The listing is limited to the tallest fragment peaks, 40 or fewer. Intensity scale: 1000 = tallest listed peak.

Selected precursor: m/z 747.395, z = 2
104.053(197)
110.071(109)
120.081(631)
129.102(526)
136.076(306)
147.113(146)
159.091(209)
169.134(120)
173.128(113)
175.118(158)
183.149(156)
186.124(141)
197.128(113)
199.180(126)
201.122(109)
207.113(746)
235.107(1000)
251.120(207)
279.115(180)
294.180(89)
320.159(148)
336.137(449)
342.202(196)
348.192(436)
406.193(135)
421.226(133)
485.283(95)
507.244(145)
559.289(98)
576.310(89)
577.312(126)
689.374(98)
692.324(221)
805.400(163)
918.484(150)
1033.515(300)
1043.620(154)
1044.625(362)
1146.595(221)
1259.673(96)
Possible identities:
1) SFLLDLLNATGKDS (prob. 99%)
PTMs: none | Elemental formula: C66H108N16O23 | Calculated mass: 1492.7773 Da | Cleavages seen: 8 of 13 | Protein match: ATP-dependent RNA helicase DDX3X (DDX3X, O00571) | Protein positions: 429-442 | Cleavage: one end was not made by the enzyme
Peak identities: [(120.081, "F immonium"), (186.124, "int(GK)"), (207.113, "a2+"), (235.107, "b2+"), (342.202, "int(LLD)"), (348.192, "b3+"), (406.193, "y4+"), (507.244, "y5+"), (576.310, "b5+"), (689.374, "b6+"), (692.324, "y7+"), (805.400, "y8+"), (918.484, "y9+"), (1033.515, "y10+"), (1146.595, "y11+"), (1259.673, "y12+")]

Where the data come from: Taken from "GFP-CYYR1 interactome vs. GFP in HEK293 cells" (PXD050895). Source species: Homo sapiens. Sample conditions: strain: HEK293; material: cell lysate; extract: GFP-Trap affinity pull-down. Cleavage enzyme: trypsin. MS instrument: Q Exactive HF-X | fragmentation: HCD.